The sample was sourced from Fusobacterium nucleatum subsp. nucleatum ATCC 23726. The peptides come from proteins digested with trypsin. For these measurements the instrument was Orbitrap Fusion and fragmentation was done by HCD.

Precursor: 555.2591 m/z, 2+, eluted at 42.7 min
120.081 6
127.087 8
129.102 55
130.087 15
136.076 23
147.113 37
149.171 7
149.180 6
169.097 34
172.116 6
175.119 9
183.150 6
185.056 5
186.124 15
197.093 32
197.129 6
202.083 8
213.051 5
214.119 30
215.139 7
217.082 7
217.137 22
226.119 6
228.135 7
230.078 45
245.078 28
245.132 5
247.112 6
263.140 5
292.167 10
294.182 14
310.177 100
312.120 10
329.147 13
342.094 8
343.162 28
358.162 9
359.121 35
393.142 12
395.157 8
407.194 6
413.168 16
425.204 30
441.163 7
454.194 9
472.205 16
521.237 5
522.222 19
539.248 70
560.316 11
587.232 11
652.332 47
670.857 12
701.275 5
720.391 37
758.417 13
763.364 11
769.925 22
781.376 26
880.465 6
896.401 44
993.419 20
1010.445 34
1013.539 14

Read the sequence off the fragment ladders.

With m/z 555.2591 and charge 2+, the precursor has a neutral mass of 1108.504 Da.

y series, C-terminal end first, starting from the mass of water plus a proton (19.018):
y1 147.113: +128.095 = K
y2 310.177: +163.064 = Y
y3 425.204: +115.027 = D
y4 539.248: +114.044 = N
y5 652.332: +113.084 = L/I
y6 781.376: +129.044 = E
y7 896.401: +115.025 = D
y8 1010.445: +114.044 = N
Interval from the last y ion to the full peptide (MH+): 99.07 = V

Beginning at a proton (1.007), read the b ions from the N-terminus:
b2 214.119: +213.112 = a gap that fits G + R, or N + V (order open)
b3 329.147: +115.028 = D

The peptide comes out as VNDEINDYK, calculated mass 1108.504 Da. Telling L from I takes more than these masses.

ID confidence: almost certain, 99%
Peaks accounted for: {"y2": 310.18, "y4": 539.25, "y1-H2O": 129.10, "y5": 652.33, "ND internal": 230.08, "y7": 896.40, "y1": 147.11, "NDE internal": 359.12, "y8": 1010.45, "b2-NH3": 197.09, "b2": 214.12, "y3": 425.20, "IND internal": 343.16, "DE internal": 245.08, "y6": 781.38, "Imm-Y": 136.08, "y8-NH3": 993.42, "y4-NH3": 522.22, "NDEI internal": 472.21, "y1-NH3": 130.09, "a2": 186.12, "b3": 329.15, "NDY internal": 393.14, "y6-H2O": 763.36, "y2-H2O": 292.17, "b3-NH3": 312.12, "DEI internal": 358.16, "ND-CO internal": 202.08, "b4-NH3": 441.16, "DE-CO internal": 217.08, "IN internal": 228.14, "y3-H2O": 407.19, "y4-H2O": 521.24}